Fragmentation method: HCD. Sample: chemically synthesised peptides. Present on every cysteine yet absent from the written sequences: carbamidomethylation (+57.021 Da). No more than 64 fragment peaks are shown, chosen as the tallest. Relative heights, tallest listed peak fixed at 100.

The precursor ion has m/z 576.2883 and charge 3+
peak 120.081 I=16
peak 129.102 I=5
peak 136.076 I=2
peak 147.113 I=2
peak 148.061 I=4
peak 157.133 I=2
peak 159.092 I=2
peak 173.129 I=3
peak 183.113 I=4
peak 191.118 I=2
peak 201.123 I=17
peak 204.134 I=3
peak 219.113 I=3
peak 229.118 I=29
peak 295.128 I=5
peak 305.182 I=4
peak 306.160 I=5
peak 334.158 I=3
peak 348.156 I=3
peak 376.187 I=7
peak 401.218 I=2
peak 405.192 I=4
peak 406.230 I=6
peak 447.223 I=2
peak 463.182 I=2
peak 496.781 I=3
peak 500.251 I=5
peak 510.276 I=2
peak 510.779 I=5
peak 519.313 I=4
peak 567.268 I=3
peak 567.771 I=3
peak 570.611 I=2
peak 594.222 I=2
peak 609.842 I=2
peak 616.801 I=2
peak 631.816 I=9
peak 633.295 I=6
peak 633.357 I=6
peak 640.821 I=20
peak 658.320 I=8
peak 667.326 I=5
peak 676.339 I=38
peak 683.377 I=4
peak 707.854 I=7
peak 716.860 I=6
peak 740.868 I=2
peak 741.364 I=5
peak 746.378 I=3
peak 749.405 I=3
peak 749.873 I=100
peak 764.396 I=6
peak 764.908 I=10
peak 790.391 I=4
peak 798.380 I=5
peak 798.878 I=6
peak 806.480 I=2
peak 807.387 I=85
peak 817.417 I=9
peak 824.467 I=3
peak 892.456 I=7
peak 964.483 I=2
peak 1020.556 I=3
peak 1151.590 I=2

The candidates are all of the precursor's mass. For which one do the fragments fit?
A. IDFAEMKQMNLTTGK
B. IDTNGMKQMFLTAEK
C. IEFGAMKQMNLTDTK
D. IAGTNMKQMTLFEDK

Best fit: A
Matches (b and y ions) = 18 for A, 4 for B, 4 for C and 2 for D.

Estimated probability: 99%
Fragment annotation: immonium F (120.081); y1-H2O (129.102); y1 (147.113); int(FA-CO) (191.118); a2 (201.123); y2 (204.134); int(FA) (219.113); b2 (229.118); y3 (305.182); int(FAE) (348.156); b3 (376.187); y4 (406.230); b4 (447.223); int(DFAE) (463.182); y13(3+) (500.251); y9(2+) (510.779); y5 (519.313); p-NH3(3+) (570.611); y11-H2O(2+) (631.816); y6 (633.357); y11(2+) (640.821); y12(2+) (676.339); y13-H2O(2+) (740.868); y13-NH3(2+) (741.364); y13(2+) (749.873); y7 (764.396); y14-H2O(2+) (798.380); y14-NH3(2+) (798.878); y14(2+) (807.387); y8 (892.456); y9 (1020.556); y10 (1151.590)